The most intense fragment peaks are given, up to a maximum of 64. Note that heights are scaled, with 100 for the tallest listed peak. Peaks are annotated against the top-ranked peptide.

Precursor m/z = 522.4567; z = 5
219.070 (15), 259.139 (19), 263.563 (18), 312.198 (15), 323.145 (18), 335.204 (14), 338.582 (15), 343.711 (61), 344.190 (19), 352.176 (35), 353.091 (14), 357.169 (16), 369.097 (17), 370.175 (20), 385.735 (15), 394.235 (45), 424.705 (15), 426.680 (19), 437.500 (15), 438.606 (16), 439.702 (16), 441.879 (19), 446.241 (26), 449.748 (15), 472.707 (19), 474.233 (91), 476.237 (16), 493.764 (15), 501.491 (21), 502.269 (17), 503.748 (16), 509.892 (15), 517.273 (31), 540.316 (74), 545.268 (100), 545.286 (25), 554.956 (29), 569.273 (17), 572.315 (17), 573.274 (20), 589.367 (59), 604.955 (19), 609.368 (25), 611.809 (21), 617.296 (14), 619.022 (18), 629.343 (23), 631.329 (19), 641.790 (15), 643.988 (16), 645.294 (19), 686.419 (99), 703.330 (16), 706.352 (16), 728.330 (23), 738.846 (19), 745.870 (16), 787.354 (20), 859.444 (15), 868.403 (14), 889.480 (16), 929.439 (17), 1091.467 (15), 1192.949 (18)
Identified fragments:
  589.367 y5
  686.419 y6
  343.711 y6++
  394.235 y7++
  502.269 y9++
  474.233 b4
  545.268 b5
  738.846 b13++
  335.204 y6-NH3++
  449.748 y8-H2O++
  493.764 y9-NH3++
  357.169 b6-H2O++
  517.273 a5
  344.190 TKN internal
  540.316 PTKNV internal
Rank 1: STREAWTDGRQSTESETPTKNVK [90%]
Mods: none
Elemental formula: C107H174N34O42
Monoisotopic mass: 2607.2525 Da
Share of listed intensity explained: 43%
Backbone bonds with an ion: 7 of 22
Protein match: GRB2-associated-binding protein 1 (Gab1, Q9QYY0)
Taxon: Mus musculus
Precursor neutral mass: 2607.247 Da
Order not fixed by the main ion series: S1-E4, W6-T13, S15-E16, T19-K23

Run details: In terms of species, the sample is from Mus musculus. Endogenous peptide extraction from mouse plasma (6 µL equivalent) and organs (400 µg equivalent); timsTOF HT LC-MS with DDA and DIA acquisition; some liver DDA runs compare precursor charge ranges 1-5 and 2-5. The sample: material: kidney; extract: endogenous peptide extract. A protease was not used on the sample before the peptides were measured. Instrument = timsTOF HT.